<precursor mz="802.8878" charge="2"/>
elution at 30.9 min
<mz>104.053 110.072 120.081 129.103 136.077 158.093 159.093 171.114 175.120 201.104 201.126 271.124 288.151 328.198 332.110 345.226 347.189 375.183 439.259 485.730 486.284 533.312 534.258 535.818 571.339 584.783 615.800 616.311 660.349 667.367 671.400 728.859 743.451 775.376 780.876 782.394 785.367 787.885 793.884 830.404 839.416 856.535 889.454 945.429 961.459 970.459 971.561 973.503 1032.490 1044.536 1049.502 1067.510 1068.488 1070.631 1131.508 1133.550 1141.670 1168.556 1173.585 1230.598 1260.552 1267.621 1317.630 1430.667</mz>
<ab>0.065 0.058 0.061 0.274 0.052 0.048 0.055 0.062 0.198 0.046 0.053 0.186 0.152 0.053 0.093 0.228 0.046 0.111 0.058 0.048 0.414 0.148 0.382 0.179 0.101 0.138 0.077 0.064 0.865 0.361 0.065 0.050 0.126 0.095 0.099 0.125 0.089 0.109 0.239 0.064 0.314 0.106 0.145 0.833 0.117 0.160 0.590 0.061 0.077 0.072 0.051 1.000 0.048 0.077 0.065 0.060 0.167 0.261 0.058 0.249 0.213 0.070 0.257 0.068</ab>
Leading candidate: MRSPTAWDWELGR - very strong
Chemical formula: C71H105N21O20S
Calculated mass: 1603.7565 Da
Mass error: +2.8 ppm
Bond coverage: 10 of 12
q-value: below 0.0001
Protein: Uncharacterized protein (Dvul_2712, A0A0H3ABL8)
Species: Nitratidesulfovibrio vulgaris
Peak annotations: [(104.053, "immonium M"), (158.093, "y1-NH3"), (159.093, "immonium W"), (171.114, "int. LG"), (175.120, "y1"), (271.124, "b2-NH3"), (288.151, "b2"), (328.198, "y3-NH3"), (345.226, "y3"), (347.189, "a3"), (375.183, "b3"), (615.800, "y10++"), (660.349, "y5"), (728.859, "y12-NH3++"), (775.376, "y6"), (793.884, "p-H2O++"), (830.404, "b7"), (945.429, "b8"), (961.459, "y7"), (1032.490, "y8"), (1131.508, "b9"), (1133.550, "y9"), (1230.598, "y10"), (1260.552, "b10"), (1317.630, "y11"), (1430.667, "b12")]
Probably mixed in: TDDVEAELDNDVLR (2+, m/z 802.38): b3 332.110, y8 973.503, y9 1044.536, y10 1173.585

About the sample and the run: The study covers Nitratidesulfovibrio vulgaris str. Hildenborough and Methanococcus maripaludis S2. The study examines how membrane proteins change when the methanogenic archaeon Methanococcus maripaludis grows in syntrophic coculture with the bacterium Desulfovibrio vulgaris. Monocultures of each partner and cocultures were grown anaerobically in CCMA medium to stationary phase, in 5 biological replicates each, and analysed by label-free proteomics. Recorded for this sample: material: whole cells; medium: CCMA medium, anaerobic, 37 °C; time: stationary phase. Cleaved with trypsin. The mass spectrometer used was Orbitrap Exploris 480, with HCD as the fragmentation method.